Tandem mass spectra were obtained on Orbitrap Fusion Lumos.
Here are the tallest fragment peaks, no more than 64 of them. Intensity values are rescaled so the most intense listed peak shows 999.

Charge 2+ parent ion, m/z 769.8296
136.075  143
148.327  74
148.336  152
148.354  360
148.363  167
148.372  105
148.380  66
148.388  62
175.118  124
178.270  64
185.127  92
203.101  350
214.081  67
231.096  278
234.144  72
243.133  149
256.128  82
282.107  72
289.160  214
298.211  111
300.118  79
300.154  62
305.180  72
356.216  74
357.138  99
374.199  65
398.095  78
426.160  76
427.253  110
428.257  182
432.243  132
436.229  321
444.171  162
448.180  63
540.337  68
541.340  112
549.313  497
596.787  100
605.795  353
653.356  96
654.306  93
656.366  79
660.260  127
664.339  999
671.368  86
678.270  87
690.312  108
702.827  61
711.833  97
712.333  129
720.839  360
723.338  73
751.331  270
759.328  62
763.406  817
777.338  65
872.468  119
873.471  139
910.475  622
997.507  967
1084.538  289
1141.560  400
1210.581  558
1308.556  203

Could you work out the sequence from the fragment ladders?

Precursor neutral mass is 1537.645 Da (m/z 769.8296, charge state 2+).

Stepping through the y ions from the C-terminus, beginning from water plus a proton (19.018):
y1 175.118: +156.100 = R
y2 289.160: +114.042 = N
y3 436.229: +147.069 = F
y4 549.313: +113.084 = L/I
y5 664.339: +115.026 = D
y6 763.406: +99.067 = V
y7 910.475: +147.069 = F
y8 997.507: +87.032 = S
y9 1084.538: +87.031 = S
y10 1141.560: +57.022 = G
y11 1308.556: +166.996 = S(+79.97)
How far from the last y ion to MH+? 230.10 = a gap that fits E + T, or M + V (order open)

b ladder (N-terminus first), start = proton (1.007):
b2 231.096: +230.089 = a gap that fits E + T (order open)
b3 398.095: +166.999 = S(+79.97)

Putting the steps together: (230.089 Da)S[Phospho]GSSFVDLFNR. This is not a full sequence. Any L could be I.

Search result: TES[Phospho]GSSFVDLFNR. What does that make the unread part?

The gap of 230.089 is TE, calculated 230.090.
Total: 1537.645 Da calculated, 1537.645 Da from the precursor.

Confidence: firm
Matched peaks:
mz,ion
175.118,y1+
289.160,y2+
436.229,y3+
549.313,y4+
664.339,y5+
763.406,y6+
910.475,y7+
997.507,y8+
1084.538,y9+
1141.560,y10+
1308.556,y11+
231.096,b2+
398.095,b3+
1210.581,y11-H3PO4+
605.795,y11-H3PO4++
300.118,b3-H3PO4+
357.138,b4-H3PO4+
444.171,b5-H3PO4+
678.270,b7-H3PO4+
777.338,b8-H3PO4+
203.101,a2+
720.839,prec-H3PO4++